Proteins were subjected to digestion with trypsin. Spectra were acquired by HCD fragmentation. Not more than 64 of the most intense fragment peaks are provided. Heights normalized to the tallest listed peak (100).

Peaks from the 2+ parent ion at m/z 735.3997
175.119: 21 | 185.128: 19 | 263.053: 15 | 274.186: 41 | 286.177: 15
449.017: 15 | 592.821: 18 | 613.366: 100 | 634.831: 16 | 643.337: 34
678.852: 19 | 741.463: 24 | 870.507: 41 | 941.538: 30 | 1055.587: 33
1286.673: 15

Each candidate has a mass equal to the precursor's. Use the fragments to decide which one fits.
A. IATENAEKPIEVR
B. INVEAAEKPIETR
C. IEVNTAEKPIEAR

A

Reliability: near certain
Fragment annotation:
- 613.366: y(5)
- 274.186: y(2)
- 870.507: y(7)
- 643.337: y(11)^2
- 1055.587: y(9)
- 941.538: y(8)
- 741.463: y(6)
- 175.119: y(1)
- 678.852: y(12)^2
- 185.128: b(2)
- 592.821: y(10)^2
- 634.831: y(11)-NH3^2
- 286.177: b(3)